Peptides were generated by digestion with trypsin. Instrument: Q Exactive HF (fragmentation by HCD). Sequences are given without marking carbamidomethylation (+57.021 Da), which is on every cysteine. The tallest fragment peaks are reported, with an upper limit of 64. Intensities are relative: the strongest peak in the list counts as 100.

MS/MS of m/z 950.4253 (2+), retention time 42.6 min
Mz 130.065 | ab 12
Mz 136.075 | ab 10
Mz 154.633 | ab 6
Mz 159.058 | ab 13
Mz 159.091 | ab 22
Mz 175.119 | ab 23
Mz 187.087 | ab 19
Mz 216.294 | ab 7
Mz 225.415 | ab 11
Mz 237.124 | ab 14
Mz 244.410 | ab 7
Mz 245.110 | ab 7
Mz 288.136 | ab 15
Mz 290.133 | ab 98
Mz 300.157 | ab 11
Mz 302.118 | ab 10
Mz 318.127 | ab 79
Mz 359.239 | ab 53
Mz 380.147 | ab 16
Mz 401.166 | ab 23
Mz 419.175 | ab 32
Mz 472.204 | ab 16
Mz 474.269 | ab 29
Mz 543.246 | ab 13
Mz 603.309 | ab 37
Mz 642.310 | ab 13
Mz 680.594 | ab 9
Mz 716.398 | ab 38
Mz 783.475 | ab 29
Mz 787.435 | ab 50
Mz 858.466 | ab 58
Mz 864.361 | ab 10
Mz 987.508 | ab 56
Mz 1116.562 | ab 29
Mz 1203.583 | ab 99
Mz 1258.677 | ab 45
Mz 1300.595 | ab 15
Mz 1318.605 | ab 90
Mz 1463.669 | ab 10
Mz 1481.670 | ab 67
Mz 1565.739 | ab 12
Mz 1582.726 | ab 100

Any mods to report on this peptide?
No reportable modification.

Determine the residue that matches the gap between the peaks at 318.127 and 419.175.
The interval measures 101.048 and matches threonine (T), residue mass 101.048.

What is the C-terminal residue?
R, arginine.

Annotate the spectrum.
y1+ 175.119 | y3+ 359.239 | y4+ 474.269 | y5+ 603.309 | y6+ 716.398 | y7+ 787.435 | y8+ 858.466 | y9+ 987.508 | y10+ 1116.562 | y11+ 1203.583 | y12+ 1318.605 | y13+ 1481.670 | y14+ 1582.726 | b2+ 318.127 | b3+ 419.175 | y12-H2O+ 1300.595 | y13-H2O+ 1463.669 | b3-H2O+ 401.166 | a2+ 290.133 | internal-WT 288.136 | internal-DAL 300.157 | internal-TYD 380.147 | imm Y 136.075 | imm W 159.091

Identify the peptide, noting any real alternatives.
MWTYDSEEAAIEDALR 99%

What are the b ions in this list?
b2 and b3.